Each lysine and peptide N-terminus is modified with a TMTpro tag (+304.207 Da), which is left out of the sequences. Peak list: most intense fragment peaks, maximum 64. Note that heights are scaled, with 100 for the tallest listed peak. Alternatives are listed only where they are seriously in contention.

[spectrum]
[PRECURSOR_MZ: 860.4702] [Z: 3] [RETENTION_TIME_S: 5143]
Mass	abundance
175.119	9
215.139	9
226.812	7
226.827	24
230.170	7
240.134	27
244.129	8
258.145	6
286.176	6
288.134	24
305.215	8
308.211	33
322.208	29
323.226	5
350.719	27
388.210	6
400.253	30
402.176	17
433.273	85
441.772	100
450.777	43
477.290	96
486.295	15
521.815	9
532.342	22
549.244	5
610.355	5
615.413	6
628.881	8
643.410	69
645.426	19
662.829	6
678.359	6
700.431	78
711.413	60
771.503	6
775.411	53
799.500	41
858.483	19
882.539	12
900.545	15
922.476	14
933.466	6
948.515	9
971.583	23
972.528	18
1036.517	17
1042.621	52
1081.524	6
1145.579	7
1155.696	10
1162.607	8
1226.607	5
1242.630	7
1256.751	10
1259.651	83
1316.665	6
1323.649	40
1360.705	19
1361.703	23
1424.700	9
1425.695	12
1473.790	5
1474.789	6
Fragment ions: b1 at 433.27; y11-64 at 1259.65; b4 at 700.43; b3 at 643.41; y7-64 at 711.41; y7 at 775.41; b8 at 1042.62; b5 at 799.50; y11 at 1323.65; int(PAA) at 240.13; y12-64 M+1 at 1361.70; b7 at 971.58; y8-64 at 858.48; y12-64 at 1360.71; y9-64 at 972.53; y9 at 1036.52; int(PW(kyn)N) at 402.18; b6 at 900.55; y8 at 922.48; b6-18 at 882.54; y12 M+1 at 1425.70; b9 at 1155.70; b10 at 1256.75; y1 at 175.12; y12 at 1424.70; y10-64 at 1162.61; intact tag at 305.22; int(TAA) at 244.13; int(GVT) at 258.15; y13-64 M+1 at 1474.79; a3 at 615.41; a5 at 771.50; int(AIT) at 286.18; y6 at 678.36; y7^2 at 388.21; y13-64 at 1473.79; y10 at 1226.61; int(PW(kyn)NF) at 549.24
Proposed peptides:
1. QPIGVTAAITPW(kyn)NFPAAM(ox)ITR [highly likely]
Modifications: oxidation to kynurenine on W12 and oxidation on M18
Chemical formula: C111[13C]7H188N28[15N]2O32S
Calculated mass: 2578.3902 Da
Error: -0.6 ppm
Bonds covered: 15 of 20
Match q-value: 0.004
Measured neutral mass: 2578.389 Da
Stretches of unproven order: P2-I3, A16-T20

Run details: Digest: trypsin. Instrument used: Orbitrap Fusion Lumos.